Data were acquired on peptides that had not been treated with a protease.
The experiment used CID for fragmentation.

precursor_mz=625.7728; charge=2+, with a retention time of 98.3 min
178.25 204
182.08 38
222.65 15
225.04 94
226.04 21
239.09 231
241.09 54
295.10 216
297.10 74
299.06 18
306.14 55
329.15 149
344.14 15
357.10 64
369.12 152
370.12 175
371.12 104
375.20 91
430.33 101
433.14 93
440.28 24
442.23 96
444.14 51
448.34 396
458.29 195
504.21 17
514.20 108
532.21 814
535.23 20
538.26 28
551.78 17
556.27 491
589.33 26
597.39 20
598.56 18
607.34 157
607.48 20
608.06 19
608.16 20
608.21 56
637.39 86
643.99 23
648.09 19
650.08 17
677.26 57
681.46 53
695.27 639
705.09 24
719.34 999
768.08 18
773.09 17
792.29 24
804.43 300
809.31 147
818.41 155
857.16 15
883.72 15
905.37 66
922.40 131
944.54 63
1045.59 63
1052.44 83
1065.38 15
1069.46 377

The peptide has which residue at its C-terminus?
Tyrosine [Y].

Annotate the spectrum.
182.08	y1+
329.15	y2+
344.14	int. DEV
375.20	int. NLF
433.14	b4+
442.23	y3+
504.21	a5+
514.20	b5-H2O+
532.21	b5+
538.26	y4-H2O+
556.27	y4+
677.26	b6-H2O+
695.27	b6+
719.34	y5+
792.29	b7-NH3+
809.31	b7+
818.41	y6+
905.37	b8-NH3+
922.40	b8+
1052.44	b9-NH3+
1069.46	b9+

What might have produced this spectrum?
GMDEVYNLFY, very high

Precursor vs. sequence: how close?
-1.2 ppm, based on a calculated m/z of 625.7735.